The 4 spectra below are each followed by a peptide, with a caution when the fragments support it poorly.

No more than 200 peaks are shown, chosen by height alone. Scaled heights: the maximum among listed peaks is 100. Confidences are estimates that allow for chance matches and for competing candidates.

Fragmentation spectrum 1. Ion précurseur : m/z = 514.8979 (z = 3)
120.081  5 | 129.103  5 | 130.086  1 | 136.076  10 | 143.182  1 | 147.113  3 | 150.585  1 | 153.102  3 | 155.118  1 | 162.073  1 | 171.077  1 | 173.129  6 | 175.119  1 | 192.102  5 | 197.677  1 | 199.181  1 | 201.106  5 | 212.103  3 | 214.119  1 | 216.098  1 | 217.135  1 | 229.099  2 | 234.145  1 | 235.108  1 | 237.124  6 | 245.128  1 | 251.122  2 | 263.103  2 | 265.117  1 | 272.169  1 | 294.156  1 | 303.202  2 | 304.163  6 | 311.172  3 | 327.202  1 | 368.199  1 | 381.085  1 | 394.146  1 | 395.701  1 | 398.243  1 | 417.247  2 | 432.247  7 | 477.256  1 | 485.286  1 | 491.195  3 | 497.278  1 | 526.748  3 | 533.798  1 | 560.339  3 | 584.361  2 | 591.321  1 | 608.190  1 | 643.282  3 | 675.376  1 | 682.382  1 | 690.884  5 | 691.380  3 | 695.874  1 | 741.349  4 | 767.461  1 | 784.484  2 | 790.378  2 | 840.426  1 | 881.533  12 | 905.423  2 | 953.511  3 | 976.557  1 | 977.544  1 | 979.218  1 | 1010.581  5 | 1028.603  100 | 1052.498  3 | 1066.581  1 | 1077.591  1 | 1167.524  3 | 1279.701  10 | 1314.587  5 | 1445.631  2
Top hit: PMFDFDDDKPTSK
P(correct): 99%
Alternatives: none
Order not fixed by the main ion series: P10-T11
Fragment matches:
120.081  Imm-F
129.103  y1-18
130.086  y1-17
147.113  y1
201.106  a2
229.099  b2
234.145  y2
395.701  y7^2
432.247  y4
491.195  b4
526.748  y9^2
560.339  y5
675.376  y6
905.423  y8
1052.498  y9
1167.524  y10
1314.587  y11
1445.631  y12

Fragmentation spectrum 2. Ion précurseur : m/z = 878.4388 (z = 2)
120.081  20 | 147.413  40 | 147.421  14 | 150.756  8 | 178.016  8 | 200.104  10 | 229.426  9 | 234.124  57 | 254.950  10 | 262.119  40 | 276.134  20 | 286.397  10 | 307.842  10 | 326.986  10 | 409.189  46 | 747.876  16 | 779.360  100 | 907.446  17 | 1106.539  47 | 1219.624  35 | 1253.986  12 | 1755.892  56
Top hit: NFFQLAQKPEGEGYK
P(correct): 90%
Alternatives: none
Order not fixed by the main ion series: N1-F2, A6-Q7, P9-K15
Fragment matches:
120.081  Imm-F
200.104  internal AQ
234.124  a2
262.119  b2
276.134  internal FQ
409.189  b3
747.876  y13^2
779.360  y7
907.446  y8
1106.539  y10
1219.624  y11

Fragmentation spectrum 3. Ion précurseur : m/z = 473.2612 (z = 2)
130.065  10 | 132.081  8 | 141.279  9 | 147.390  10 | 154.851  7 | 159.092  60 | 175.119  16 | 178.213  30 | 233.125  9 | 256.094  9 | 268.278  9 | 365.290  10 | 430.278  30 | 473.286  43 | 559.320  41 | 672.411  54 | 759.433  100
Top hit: WSLEAALR
P(correct): 99%
Alternatives: none
Order not fixed by the main ion series: A5-L7
Fragment matches:
159.092  Imm-W
175.119  y1
430.278  y4
559.320  y5
672.411  y6
759.433  y7

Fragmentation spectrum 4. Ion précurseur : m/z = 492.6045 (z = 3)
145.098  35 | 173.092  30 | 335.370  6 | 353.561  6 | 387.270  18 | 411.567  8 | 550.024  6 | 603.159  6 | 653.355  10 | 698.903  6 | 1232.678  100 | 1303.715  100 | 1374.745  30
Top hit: TAAPAQLLWDIVR + a sodium ion in place of a proton (+21.982 Da) (site open)
P(correct): 40%
Alternatives: none
Fragment matches:
145.098  a2
173.092  b2
387.270  y3
653.355  b7
1232.678  y10
1303.715  y11
1374.745  y12

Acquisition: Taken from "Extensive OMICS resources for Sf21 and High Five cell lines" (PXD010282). Organisms in this study: Spodoptera frugiperda and Trichoplusia ni. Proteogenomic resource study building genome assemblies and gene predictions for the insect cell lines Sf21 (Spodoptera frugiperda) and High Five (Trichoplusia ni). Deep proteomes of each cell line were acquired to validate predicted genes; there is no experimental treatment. Cleavage enzyme: trypsin. Peaks come from MaxQuant's processed lists, in which most multiply charged fragments are given as 1+.